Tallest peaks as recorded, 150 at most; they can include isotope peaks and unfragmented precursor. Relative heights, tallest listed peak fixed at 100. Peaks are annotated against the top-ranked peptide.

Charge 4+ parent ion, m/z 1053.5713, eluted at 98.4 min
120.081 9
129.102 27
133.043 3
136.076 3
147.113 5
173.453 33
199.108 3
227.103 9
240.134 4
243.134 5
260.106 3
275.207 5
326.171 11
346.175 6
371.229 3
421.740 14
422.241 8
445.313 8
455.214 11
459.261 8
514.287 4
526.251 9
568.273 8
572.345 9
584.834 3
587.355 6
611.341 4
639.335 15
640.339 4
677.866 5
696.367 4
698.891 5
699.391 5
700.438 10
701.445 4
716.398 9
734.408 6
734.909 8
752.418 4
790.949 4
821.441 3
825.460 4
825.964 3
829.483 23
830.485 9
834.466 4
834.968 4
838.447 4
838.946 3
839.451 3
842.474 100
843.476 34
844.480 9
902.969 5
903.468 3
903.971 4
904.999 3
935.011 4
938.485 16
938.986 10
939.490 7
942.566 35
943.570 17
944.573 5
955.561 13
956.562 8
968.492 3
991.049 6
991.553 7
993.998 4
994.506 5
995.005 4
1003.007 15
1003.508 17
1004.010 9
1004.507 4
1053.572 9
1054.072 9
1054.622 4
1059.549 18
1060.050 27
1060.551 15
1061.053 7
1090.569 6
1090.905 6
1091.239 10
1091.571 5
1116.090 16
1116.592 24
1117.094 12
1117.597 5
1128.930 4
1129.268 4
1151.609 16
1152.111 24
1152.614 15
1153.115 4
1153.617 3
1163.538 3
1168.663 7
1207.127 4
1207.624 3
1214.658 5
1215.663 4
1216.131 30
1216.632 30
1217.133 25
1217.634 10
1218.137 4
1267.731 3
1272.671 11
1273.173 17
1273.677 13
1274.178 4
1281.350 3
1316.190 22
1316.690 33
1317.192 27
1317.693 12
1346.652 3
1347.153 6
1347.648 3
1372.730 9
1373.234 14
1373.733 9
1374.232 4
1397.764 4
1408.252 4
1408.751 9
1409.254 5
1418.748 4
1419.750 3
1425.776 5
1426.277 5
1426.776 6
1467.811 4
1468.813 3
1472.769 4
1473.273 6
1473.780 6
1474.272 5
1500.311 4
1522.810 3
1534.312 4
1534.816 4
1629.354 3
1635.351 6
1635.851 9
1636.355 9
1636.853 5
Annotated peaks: y1+ at 147.113; y2+ at 275.207; y4+ at 445.313; y8+ at 842.474; y8++ at 421.740; y9+ at 955.561; y11+ at 1214.658; y13+ at 1418.748; y15++ at 838.447; y16++ at 902.969; y17++ at 938.485; y18++ at 1003.007; y19++ at 1059.549; y20++ at 1116.090; y21++ at 1151.609; y22++ at 1216.131; y23++ at 1272.671; y24++ at 1316.190; y25++ at 1372.730; y26++ at 1408.252; y27++ at 1472.769; y30++ at 1635.351; y30+++ at 1090.569; b2+ at 243.134; b3+ at 371.229; b6+ at 716.398; b7+ at 829.483; b8+ at 942.566; b10+ at 1168.663; b10++ at 584.834; b11+ at 1267.731; b12++ at 698.891; b13+ at 1467.811; b13++ at 734.408; b14++ at 790.949; b15++ at 834.466; b18++ at 991.049; b26++ at 1425.776; y1-H2O+ at 129.102; y18-H2O++ at 993.998; y22-H2O++ at 1207.127; prec++++ at 1053.572; PT internal at 199.108; PE internal at 227.103; C(cam)V internal at 260.106; PEV internal at 326.171; PTF internal at 346.175; PEVE internal at 455.214; PTFI internal at 459.261; PEVEA internal at 526.251; PNADAV internal at 568.273; PTFIL internal at 572.345; PEVEAL internal at 639.335; Imm-F at 120.081; Imm-C(cam) at 133.043; y8++ M+1 at 422.241; PEVEAL internal M+1 at 640.339; b12++ M+1 at 699.391; b13++ M+1 at 734.909; b7+ M+1 at 830.485; b15++ M+1 at 834.968; y15++ M+1 at 838.946; y15++ M+2 at 839.451; y8+ M+1 at 843.476; y8+ M+2 at 844.480; y16++ M+1 at 903.468; y16++ M+2 at 903.971; y17++ M+1 at 938.986; y17++ M+2 at 939.490; b8+ M+1 at 943.570; b8+ M+2 at 944.573; y9+ M+1 at 956.562; b18++ M+1 at 991.553; y18-H2O++ M+1 at 994.506; y18-H2O++ M+2 at 995.005; y18++ M+1 at 1003.508; y18++ M+2 at 1004.010; y18++ M+3 at 1004.507; y19++ M+1 at 1060.050; y19++ M+2 at 1060.551; y19++ M+3 at 1061.053; y30+++ M+1 at 1090.905; y30+++ M+2 at 1091.239; y30+++ M+3 at 1091.571; y20++ M+1 at 1116.592; y20++ M+2 at 1117.094; y20++ M+3 at 1117.597; y21++ M+1 at 1152.111; y21++ M+2 at 1152.614; y21++ M+3 at 1153.115; y22-H2O++ M+1 at 1207.624; y11+ M+1 at 1215.663; y22++ M+1 at 1216.632; y22++ M+2 at 1217.133; y22++ M+3 at 1217.634; y23++ M+1 at 1273.173; y23++ M+2 at 1273.677; y23++ M+3 at 1274.178; y24++ M+1 at 1316.690; y24++ M+2 at 1317.192; y24++ M+3 at 1317.693; y25++ M+1 at 1373.234; y25++ M+2 at 1373.733; y25++ M+3 at 1374.232; y26++ M+1 at 1408.751; y26++ M+2 at 1409.254; y13+ M+1 at 1419.750; b26++ M+1 at 1426.277; b26++ M+2 at 1426.776; b13+ M+1 at 1468.813; y27++ M+1 at 1473.273; y27++ M+2 at 1473.780; y27++ M+3 at 1474.272; y30++ M+1 at 1635.851; y30++ M+2 at 1636.355; y30++ M+3 at 1636.853
Assignment: LEKPTFILPEVEALSIEALIEAEKEGFC(cam)VIPNADAVKK
Certainty: 99%
Modified residues: carbamidomethylation on C28
Chemical formula: C192H312N44O59S
Monoisotopic mass: 4210.2487 Da
Precursor mass error: +1.8 ppm
Matched intensity: 88%
Organism: Sulfurospirillum multivorans
Measured neutral mass: 4210.256 Da
Stretches of unproven order: L1-E2, P4-F6, P9-E10, K24-E25, C28-V29, P31-D34, A35-V36

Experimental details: Organisms in this study: Sulfurospirillum multivorans and Sulfurospirillum cavolei NBRC 109482. The sample: material: cells; extract: crude extract, short SDS gel cleanup. Protein cleavage by trypsin. Instrument and fragmentation method: Orbitrap Fusion, HCD.